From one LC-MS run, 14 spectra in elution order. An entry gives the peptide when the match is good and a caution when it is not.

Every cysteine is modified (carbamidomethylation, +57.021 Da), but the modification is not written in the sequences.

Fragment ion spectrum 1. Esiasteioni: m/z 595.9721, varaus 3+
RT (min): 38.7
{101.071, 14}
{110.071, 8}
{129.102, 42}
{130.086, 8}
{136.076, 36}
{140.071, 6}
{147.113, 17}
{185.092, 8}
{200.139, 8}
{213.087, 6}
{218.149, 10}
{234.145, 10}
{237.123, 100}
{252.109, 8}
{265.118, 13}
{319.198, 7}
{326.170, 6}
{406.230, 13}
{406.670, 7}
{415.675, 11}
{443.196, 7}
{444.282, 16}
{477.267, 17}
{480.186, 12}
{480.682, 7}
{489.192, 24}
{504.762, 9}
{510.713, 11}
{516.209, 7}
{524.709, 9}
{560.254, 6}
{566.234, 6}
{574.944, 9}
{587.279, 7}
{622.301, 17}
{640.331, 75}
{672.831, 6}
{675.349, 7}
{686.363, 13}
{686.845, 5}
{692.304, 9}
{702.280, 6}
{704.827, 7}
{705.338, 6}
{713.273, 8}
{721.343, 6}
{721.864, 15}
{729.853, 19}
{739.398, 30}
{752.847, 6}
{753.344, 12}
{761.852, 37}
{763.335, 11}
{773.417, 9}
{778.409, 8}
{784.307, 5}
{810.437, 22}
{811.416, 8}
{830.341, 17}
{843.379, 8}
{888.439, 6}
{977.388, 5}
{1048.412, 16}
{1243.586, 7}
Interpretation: ETIAKPSGNN[Deamidated]SNQPLSK (confidence 0.80); or ETIAKPSGN[Deamidated]NSNQPLSK (confidence 0.05); or something else (confidence 0.15)
The site of the modification is ambiguous.
Annotation (first sequence):
101.071 → immonium Q
129.102 → y1-H2O
130.086 → y1-NH3
147.113 → y1
213.087 → b2-H2O
234.145 → y2
326.170 → b3-H2O
444.282 → y4
622.301 → y12++
721.864 → y14++
773.417 → y7
778.409 → y15++
888.439 → y8
1243.586 → y12

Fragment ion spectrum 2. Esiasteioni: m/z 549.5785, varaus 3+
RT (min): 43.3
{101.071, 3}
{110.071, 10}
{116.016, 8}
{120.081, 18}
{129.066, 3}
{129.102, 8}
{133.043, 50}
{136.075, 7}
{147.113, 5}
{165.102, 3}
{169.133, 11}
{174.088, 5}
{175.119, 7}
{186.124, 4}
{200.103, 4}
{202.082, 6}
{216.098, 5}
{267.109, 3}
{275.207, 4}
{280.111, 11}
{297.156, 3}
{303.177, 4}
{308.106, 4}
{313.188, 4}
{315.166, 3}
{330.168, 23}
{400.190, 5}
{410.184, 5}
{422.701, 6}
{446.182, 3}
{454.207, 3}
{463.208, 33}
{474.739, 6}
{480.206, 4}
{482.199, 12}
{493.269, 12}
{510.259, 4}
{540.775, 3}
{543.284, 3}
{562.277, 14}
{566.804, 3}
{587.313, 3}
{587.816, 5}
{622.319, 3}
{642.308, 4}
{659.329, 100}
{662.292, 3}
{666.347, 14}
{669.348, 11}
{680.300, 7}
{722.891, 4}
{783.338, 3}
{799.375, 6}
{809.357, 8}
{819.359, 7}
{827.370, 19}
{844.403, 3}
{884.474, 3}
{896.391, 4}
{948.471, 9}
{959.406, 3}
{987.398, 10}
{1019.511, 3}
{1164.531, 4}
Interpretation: TNEHPTFCPVCQR with an M+1 precursor (confidence 0.99)
Annotation:
101.071 → immonium Q
110.071 → immonium H
120.081 → immonium F
133.043 → immonium C(cam)
175.119 → y1
216.098 → b2
267.109 → EH internal
280.111 → FC-CO internal
303.177 → y2
308.106 → FC internal
330.168 → y5++
410.184 → y6++
446.182 → y3-NH3
454.207 → a4
463.208 → y3
482.199 → b4
562.277 → y4
642.308 → y5-NH3
659.329 → y5
662.292 → b6-H2O
680.300 → b6
799.375 → a7
809.357 → b7-H2O
819.359 → y6
827.370 → b7
959.406 → a8
987.398 → b8
1164.531 → y9

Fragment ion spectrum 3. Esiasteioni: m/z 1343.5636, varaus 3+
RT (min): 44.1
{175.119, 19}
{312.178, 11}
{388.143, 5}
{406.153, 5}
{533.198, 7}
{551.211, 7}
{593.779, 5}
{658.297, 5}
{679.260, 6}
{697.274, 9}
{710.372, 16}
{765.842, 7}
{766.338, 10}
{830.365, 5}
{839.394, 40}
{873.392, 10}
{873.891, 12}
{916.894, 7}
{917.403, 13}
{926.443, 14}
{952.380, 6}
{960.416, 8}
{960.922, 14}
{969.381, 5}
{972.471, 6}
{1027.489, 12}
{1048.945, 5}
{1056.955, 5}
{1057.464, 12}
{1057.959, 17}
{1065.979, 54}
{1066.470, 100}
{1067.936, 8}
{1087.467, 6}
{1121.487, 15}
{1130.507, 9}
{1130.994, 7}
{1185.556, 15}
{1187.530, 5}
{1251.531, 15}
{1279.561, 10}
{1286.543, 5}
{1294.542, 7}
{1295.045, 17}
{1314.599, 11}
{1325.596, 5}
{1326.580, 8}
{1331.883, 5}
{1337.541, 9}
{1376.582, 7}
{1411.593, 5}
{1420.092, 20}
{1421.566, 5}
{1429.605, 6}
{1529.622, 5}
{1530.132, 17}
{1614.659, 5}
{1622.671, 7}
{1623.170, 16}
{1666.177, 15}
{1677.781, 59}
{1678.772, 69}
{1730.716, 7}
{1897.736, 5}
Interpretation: SSSGSYQSGQGYSYSGGQQPN[Deamidated]SSSQTDEGTTSEGNNIHR with an M+1 precursor (confidence 0.40); or SSSGSYQSGQGYSYSGGQQ[Deamidated]PNSSSQTDEGTTSEGNNIHR with an M+1 precursor (confidence 0.20); or SSSGSYQSGQGYSYSGGQ[Deamidated]QPNSSSQTDEGTTSEGNNIHR with an M+1 precursor (confidence 0.20); or something else (confidence 0.20)
Annotation (first sequence):
175.119 → y1
312.178 → y2
388.143 → b5-H2O
406.153 → b5
551.211 → b6-H2O
679.260 → b7-H2O
697.274 → b7
710.372 → y6
765.842 → y14++
766.338 → y14++ 13C
873.392 → y16++
873.891 → y16++ 13C
916.894 → y17++
917.403 → y17++ 13C
926.443 → y8
952.380 → b10-NH3
960.416 → y18++
960.922 → y18++ 13C
969.381 → b10
1027.489 → y9
1057.464 → y20-H2O++
1057.959 → y20-NH3++
1066.470 → y20++
1121.487 → y21-H2O++
1130.507 → y21++
1185.556 → y11
1251.531 → y24++
1286.543 → y25-NH3++
1295.045 → y25++
1314.599 → y12
1337.541 → parent-NH3+++
1376.582 → y26++
1411.593 → y13-H2O
1420.092 → y27++
1421.566 → b14-H2O
1429.605 → y13
1530.132 → y29++
1622.671 → y31++
1623.170 → y31++ 13C
1666.177 → y32++

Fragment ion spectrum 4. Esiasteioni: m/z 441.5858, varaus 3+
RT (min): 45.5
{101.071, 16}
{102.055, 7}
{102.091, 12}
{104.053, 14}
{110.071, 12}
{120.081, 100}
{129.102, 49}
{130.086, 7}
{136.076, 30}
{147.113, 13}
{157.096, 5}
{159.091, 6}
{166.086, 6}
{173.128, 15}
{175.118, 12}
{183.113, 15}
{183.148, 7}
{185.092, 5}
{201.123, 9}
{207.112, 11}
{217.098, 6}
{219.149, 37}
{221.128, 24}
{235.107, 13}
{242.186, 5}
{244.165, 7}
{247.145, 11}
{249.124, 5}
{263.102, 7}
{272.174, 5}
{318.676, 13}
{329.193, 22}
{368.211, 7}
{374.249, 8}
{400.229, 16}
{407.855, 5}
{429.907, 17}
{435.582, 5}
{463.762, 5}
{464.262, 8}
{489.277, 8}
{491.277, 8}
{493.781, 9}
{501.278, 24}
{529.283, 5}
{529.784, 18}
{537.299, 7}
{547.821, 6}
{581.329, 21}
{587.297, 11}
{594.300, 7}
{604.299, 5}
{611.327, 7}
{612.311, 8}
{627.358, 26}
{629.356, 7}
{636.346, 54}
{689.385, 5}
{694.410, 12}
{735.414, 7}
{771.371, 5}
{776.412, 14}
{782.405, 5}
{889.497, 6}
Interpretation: EVIKE[Dehydrated]IQTAGPR (confidence 0.80); or something else (confidence 0.20)
Annotation:
101.071 → immonium Q
102.055 → a1
175.118 → y1
201.123 → a2
272.174 → y2
329.193 → y3
400.229 → y4
435.582 → parent-H2O+++
491.277 → y9++
501.278 → y5
547.821 → y10++
581.329 → b5
611.327 → y6-H2O
612.311 → y6-NH3
694.410 → b6

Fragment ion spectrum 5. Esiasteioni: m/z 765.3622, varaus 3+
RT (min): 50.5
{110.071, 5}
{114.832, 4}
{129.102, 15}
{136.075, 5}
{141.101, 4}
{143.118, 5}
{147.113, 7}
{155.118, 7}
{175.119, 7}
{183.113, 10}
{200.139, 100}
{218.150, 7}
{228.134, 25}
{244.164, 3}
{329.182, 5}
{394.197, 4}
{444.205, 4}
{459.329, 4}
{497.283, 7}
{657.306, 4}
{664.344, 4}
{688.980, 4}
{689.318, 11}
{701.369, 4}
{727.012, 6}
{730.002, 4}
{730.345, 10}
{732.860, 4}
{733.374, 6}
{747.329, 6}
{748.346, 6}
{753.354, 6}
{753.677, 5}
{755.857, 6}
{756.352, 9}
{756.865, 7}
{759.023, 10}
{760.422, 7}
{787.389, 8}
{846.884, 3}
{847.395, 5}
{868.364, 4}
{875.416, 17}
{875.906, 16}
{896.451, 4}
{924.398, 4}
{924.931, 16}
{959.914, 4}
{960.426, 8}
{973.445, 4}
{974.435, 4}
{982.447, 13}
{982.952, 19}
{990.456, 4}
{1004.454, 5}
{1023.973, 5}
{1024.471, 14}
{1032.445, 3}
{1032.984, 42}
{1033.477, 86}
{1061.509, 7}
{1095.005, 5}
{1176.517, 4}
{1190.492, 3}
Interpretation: NITDVGHLEHDADDGEDKIAK with an M+2 precursor (confidence 0.99)
Annotation:
110.071 → immonium H
129.102 → y1-H2O
147.113 → y1
200.139 → a2
218.150 → y2
228.134 → b2
329.182 → b3
444.205 → b4
459.329 → y4
657.306 → y12++
759.023 → parent-NH3+++
760.422 → y7
846.884 → y15++
875.416 → y16++
924.931 → y17++
973.445 → y9-NH3
982.447 → y18++
982.952 → y18++ 13C
990.456 → y9
1023.973 → y19-H2O++
1024.471 → y19-NH3++
1032.984 → y19++
1033.477 → y19++ 13C
1061.509 → y10
1176.517 → y11

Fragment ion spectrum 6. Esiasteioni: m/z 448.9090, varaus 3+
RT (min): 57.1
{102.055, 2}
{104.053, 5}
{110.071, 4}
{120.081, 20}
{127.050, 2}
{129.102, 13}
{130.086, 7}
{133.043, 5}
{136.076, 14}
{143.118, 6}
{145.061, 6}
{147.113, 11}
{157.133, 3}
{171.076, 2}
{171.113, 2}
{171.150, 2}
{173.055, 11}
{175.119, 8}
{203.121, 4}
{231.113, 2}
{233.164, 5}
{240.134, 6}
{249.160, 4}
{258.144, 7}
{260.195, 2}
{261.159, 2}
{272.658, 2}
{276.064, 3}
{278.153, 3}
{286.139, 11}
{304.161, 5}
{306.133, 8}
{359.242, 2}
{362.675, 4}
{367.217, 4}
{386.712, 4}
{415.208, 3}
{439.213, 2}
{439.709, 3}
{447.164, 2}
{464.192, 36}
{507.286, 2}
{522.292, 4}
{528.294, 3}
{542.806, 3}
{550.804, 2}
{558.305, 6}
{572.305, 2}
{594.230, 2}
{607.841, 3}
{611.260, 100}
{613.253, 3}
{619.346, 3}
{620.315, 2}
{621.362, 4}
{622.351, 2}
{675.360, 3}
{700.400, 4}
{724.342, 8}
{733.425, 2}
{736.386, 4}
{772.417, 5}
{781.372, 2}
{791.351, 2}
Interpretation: TDGKGLPFLHMK with an M+1 precursor (confidence 0.90)
Annotation:
104.053 → immonium M
110.071 → immonium H
120.081 → immonium F
129.102 → y1-H2O
130.086 → y1-NH3
147.113 → y1
278.153 → y2
386.712 → y6++
415.208 → y3
528.294 → y4
572.305 → b6
675.360 → y5
772.417 → y6

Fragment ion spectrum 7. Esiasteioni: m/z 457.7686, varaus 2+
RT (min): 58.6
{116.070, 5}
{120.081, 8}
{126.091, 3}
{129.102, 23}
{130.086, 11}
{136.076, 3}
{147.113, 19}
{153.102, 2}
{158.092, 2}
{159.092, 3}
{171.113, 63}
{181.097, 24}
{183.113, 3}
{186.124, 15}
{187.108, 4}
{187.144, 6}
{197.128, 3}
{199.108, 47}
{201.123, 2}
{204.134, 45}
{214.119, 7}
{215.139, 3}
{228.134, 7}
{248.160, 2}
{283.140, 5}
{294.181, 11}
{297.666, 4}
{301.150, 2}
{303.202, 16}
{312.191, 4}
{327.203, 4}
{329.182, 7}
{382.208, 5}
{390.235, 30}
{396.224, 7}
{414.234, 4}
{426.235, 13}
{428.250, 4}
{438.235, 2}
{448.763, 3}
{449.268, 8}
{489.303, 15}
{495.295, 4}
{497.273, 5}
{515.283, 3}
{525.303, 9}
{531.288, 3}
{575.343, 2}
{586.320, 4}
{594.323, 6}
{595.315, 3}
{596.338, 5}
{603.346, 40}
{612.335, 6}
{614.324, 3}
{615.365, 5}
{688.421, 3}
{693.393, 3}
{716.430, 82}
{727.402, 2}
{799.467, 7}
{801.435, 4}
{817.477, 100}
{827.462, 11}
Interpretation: PTLNVSVGK (confidence 0.99)
Annotation:
129.102 → y1-H2O
130.086 → y1-NH3
147.113 → y1
171.113 → a2
181.097 → b2-H2O
186.124 → y2-H2O
187.108 → y2-NH3
187.144 → TL-CO internal
197.128 → TL-H2O internal
199.108 → b2
204.134 → y2
214.119 → NV internal
215.139 → TL internal
228.134 → LN internal
283.140 → NVS-H2O internal
294.181 → b3-H2O
301.150 → NVS internal
303.202 → y3
312.191 → b3
327.203 → LNV internal
329.182 → TLN internal
390.235 → y4
414.234 → LNVS internal
426.235 → b4
428.250 → TLNV internal
448.763 → parent-H2O++
489.303 → y5
525.303 → b5
586.320 → y6-NH3
594.323 → b6-H2O
603.346 → y6
612.335 → b6
693.393 → b7-H2O
716.430 → y7
799.467 → y8-H2O
817.477 → y8

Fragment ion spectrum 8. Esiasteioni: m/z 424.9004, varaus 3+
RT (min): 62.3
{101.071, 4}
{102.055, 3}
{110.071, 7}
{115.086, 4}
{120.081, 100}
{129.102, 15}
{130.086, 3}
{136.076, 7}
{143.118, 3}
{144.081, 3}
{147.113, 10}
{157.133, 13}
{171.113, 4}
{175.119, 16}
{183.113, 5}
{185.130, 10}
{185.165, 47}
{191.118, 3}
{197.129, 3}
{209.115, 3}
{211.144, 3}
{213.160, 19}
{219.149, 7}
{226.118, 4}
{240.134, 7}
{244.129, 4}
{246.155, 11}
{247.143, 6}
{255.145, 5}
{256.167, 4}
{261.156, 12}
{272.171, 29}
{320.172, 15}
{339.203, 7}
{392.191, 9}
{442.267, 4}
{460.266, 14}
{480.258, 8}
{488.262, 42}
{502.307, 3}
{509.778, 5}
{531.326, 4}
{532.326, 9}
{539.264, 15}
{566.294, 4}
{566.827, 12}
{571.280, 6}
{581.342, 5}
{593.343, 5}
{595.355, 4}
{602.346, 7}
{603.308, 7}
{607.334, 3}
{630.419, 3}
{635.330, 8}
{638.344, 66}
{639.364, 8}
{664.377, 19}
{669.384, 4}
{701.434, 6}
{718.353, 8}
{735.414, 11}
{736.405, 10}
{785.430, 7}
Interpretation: RYPAFGN[Ammonia-loss]LVPR (confidence 0.70); or something else (confidence 0.30)
Annotation:
120.081 → immonium F
136.076 → immonium Y
175.119 → y1
209.115 → b3++
255.145 → y2-NH3
272.171 → y2
320.172 → b2
460.266 → a4
488.262 → b4
581.342 → y5
607.334 → a5
635.330 → b5
785.430 → y7

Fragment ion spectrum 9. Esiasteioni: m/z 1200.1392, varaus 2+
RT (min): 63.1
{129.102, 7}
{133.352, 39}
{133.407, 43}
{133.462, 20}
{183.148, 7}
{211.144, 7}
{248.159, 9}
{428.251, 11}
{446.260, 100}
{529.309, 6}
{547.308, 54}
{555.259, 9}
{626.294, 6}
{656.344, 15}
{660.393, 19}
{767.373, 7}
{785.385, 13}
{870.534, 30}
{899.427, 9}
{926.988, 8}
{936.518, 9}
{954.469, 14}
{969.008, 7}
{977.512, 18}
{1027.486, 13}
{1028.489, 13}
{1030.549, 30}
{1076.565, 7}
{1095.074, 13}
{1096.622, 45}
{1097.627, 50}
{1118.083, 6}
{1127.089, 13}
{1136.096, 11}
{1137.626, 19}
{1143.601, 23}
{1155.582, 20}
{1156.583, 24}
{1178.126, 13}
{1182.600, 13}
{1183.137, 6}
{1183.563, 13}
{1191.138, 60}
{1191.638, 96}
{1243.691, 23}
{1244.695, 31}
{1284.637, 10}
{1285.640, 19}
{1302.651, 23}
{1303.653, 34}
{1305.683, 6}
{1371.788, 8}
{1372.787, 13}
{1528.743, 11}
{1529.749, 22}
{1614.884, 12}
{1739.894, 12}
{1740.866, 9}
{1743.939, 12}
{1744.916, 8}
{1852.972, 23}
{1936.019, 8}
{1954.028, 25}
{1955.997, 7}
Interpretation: LPEGMKENQ[Deamidated]KFPEPIITPTTK (confidence 0.65); or LPEGMKENQKFPEPIITPTTK with an M+1 precursor (confidence 0.20); or LPEGMKEN[Deamidated]QKFPEPIITPTTK (confidence 0.05)
The 1 Da shift has two readings: isotope or deamidation.
Annotation (first sequence):
129.102 → y1-H2O
183.148 → a2
211.144 → b2
248.159 → y2
428.251 → y4-H2O
446.260 → y4
529.309 → y5-H2O
547.308 → y5
656.344 → b6
660.393 → y6
767.373 → b7-H2O
785.385 → b7
870.534 → y8
899.427 → b8
926.988 → b16++
936.518 → y16++
969.008 → b17-NH3++
977.512 → b17++
1028.489 → b9
1030.549 → y18++
1076.565 → b19++
1095.074 → y19++
1096.622 → y10
1097.627 → y10 13C
1118.083 → b20-H2O++
1127.089 → b20++
1143.601 → y20++
1156.583 → b10
1191.138 → parent-H2O++
1191.638 → parent-NH3++
1243.691 → y11
1244.695 → y11 13C
1285.640 → b11-H2O
1303.653 → b11
1371.788 → y12
1372.787 → y12 13C
1529.749 → b13
1614.884 → y14
1739.894 → b15
1743.939 → y15
1852.972 → b16
1936.019 → b17-H2O
1954.028 → b17

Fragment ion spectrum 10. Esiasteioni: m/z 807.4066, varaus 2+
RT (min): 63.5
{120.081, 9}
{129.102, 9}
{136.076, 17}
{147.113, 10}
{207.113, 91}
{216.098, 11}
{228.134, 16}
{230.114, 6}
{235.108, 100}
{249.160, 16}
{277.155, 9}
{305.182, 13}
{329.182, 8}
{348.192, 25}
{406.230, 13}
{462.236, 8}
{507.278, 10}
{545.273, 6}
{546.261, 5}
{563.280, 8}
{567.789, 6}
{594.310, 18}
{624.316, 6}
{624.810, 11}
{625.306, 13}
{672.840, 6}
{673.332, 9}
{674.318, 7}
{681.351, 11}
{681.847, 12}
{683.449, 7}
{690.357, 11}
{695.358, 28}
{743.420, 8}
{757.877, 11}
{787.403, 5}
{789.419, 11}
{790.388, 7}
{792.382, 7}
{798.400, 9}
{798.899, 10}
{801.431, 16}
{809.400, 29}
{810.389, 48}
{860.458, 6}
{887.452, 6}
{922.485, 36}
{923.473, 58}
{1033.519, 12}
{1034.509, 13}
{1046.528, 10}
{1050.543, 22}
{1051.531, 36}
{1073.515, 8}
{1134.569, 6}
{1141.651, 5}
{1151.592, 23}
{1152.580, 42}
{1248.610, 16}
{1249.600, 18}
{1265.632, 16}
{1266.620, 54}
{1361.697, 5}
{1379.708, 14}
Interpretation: SFLNTQLN[Deamidated]TSTTGTK (confidence 0.95)
Annotation:
120.081 → immonium F
129.102 → y1-H2O
147.113 → y1
207.113 → a2
216.098 → NT internal
228.134 → LN internal
230.114 → TQ internal
235.108 → b2
305.182 → y3
329.182 → LNT internal
348.192 → b3
406.230 → y4
462.236 → b4
507.278 → y5
545.273 → b5-H2O
546.261 → b5-NH3
563.280 → b5
567.789 → y11-H2O++
594.310 → y6
624.810 → y12-H2O++
625.306 → y12-NH3++
673.332 → b6-H2O
674.318 → b6-NH3
681.351 → y13-H2O++
681.847 → y13-NH3++
690.357 → y13++
695.358 → y7
787.403 → b7-NH3
792.382 → y8-H2O
798.400 → parent-H2O++
798.899 → parent-NH3++
810.389 → y8
923.473 → y9
1033.519 → y10-H2O
1034.509 → y10-NH3
1051.531 → y10
1134.569 → y11-H2O
1152.580 → y11
1248.610 → y12-H2O
1249.600 → y12-NH3
1266.620 → y12
1361.697 → y13-H2O
1379.708 → y13

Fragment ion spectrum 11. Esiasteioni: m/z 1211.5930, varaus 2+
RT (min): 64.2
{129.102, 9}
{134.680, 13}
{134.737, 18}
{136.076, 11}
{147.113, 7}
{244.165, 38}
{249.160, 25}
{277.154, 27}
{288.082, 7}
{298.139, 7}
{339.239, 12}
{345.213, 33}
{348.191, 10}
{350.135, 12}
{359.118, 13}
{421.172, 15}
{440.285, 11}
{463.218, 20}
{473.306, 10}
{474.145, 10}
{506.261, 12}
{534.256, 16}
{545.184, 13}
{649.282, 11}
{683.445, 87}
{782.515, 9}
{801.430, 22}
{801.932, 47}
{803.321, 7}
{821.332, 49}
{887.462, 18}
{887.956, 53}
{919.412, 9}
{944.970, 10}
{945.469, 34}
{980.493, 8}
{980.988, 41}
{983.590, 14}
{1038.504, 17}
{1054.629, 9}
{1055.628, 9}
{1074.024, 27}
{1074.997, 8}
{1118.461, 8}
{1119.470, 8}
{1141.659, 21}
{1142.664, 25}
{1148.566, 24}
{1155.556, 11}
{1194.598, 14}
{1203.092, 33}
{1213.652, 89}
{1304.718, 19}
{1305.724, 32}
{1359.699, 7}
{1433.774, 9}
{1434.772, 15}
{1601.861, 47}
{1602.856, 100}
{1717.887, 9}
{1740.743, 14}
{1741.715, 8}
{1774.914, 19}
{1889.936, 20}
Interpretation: IYADAN[Deamidated]GDPAEYSASNVPLKTPK (confidence 0.98)
Annotation:
129.102 → y1-H2O
136.076 → immonium Y
147.113 → y1
244.165 → y2
249.160 → a2
277.154 → b2
288.082 → N[Deamidated]GD internal
298.139 → PAE internal
339.239 → PLK internal
345.213 → y3
348.191 → b3
350.135 → YAD internal
359.118 → DAN[Deamidated]G internal
421.172 → YADA internal
440.285 → PLKT internal
463.218 → b4
473.306 → y4
506.261 → a5
534.256 → b5
649.282 → b6
683.445 → y6
782.515 → y7
801.430 → y15++
803.321 → b8-H2O
821.332 → b8
887.462 → y17++
944.970 → y18++
980.493 → y19++
983.590 → y9
1054.629 → y10
1055.628 → y10 13C
1118.461 → b11
1119.470 → b11 13C
1141.659 → y11
1142.664 → y11 13C
1203.092 → parent-NH3++
1304.718 → y12
1433.774 → y13
1601.861 → y15

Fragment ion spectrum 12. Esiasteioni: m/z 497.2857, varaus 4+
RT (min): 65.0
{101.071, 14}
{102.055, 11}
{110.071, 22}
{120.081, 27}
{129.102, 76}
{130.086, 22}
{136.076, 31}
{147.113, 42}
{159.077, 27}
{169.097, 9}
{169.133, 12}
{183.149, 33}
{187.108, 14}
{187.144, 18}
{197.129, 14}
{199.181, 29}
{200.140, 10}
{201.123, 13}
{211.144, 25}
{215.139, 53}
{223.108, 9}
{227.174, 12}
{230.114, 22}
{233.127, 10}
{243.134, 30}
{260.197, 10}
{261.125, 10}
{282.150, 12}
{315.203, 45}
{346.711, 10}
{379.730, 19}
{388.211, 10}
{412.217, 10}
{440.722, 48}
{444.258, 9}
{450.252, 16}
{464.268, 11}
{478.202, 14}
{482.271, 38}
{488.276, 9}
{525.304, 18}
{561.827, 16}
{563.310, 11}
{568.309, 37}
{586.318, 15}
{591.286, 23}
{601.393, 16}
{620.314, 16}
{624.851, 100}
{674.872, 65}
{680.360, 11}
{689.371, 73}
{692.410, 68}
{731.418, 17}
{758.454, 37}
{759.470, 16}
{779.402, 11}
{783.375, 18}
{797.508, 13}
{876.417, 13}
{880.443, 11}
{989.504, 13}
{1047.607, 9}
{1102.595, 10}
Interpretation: NT[Dehydrated]TIIIPEHNIPAFKPAK (confidence 0.20); or NTT[Dehydrated]IIIPEHNIPAFKPAK (confidence 0.20); or something else (confidence 0.60)
The site of the modification is ambiguous.
Annotation (first sequence):
102.055 → immonium E
110.071 → immonium H
120.081 → immonium F
129.102 → y1-H2O
130.086 → y1-NH3
147.113 → y1
200.140 → y2-H2O
201.123 → y2-NH3
315.203 → y3
379.730 → y7++
412.217 → b4
444.258 → PAFK internal
450.252 → y12+++
478.202 → PEHN internal
525.304 → b5
561.827 → y10++
591.286 → PEHNI internal
674.872 → y12++
731.418 → y13++
758.454 → y7

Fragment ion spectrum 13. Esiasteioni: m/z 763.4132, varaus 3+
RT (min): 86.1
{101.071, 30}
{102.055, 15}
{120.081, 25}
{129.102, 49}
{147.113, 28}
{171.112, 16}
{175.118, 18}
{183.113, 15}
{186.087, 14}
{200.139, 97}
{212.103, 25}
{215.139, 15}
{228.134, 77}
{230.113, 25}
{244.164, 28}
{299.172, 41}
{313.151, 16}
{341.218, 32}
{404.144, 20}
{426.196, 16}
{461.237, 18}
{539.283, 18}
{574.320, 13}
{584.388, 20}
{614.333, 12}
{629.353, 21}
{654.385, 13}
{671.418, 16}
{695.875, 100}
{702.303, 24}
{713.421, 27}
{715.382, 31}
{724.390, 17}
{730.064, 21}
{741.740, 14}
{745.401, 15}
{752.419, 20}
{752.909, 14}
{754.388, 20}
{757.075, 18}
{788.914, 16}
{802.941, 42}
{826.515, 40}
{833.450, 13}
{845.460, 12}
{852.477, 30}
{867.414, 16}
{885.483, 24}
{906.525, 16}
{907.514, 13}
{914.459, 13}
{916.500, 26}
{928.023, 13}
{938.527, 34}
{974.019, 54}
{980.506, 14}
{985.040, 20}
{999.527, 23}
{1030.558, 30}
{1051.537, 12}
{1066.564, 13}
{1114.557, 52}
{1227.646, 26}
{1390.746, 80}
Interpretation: NLIDQVTIPAGVLKTNQSYGR with an M+1 precursor (confidence 0.90)
Annotation:
101.071 → immonium Q
175.118 → y1
200.139 → a2
215.139 → TI internal
228.134 → b2
341.218 → b3
574.320 → y10-H2O++
695.875 → y13++
752.419 → y14++
757.075 → parent-H2O+++
802.941 → y15++
852.477 → y16++
916.500 → y17++
974.019 → y18++
1030.558 → y19++
1066.564 → y9
1390.746 → y13

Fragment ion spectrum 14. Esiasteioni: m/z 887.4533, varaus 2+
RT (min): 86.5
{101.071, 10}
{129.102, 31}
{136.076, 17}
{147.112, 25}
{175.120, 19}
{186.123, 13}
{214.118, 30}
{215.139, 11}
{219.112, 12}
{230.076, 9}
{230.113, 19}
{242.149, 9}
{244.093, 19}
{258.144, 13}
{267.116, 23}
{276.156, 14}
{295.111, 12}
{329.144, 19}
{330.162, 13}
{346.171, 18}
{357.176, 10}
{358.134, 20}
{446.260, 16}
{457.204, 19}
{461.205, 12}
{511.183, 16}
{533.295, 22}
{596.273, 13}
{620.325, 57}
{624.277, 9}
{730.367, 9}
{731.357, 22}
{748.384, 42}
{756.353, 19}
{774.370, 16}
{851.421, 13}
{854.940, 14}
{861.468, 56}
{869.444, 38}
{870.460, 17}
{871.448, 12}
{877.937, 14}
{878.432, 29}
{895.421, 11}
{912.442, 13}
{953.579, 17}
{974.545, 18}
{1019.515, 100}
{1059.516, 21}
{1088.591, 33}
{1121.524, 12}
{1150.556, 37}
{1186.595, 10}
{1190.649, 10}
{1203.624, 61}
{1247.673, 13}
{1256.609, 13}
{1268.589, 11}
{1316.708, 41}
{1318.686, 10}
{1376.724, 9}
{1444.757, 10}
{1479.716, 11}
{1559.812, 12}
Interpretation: VNDQLDNLLQSSGIEK with an M+1 precursor (confidence 0.99)
Annotation:
101.071 → immonium Q
129.102 → y1-H2O
147.112 → y1
186.123 → a2
214.118 → b2
230.076 → ND internal
242.149 → QL internal
244.093 → DQ internal
258.144 → y2-H2O
276.156 → y2
329.144 → b3
357.176 → DQL internal
358.134 → NDQ internal
446.260 → y4
457.204 → b4
533.295 → y5
620.325 → y6
730.367 → y7-H2O
731.357 → y7-NH3
748.384 → y7
861.468 → y8
878.432 → parent-NH3++
895.421 → b8-NH3
912.442 → b8
974.545 → y9
1088.591 → y10
1186.595 → y11-NH3
1203.624 → y11
1316.708 → y12
1444.757 → y13

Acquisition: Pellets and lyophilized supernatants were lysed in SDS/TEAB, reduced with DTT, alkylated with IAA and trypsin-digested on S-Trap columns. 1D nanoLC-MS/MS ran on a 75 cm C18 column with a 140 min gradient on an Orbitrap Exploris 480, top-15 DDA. The peptides come from proteins digested with trypsin. Mass spectrometer: Orbitrap Exploris 480. Fragmentation method: HCD.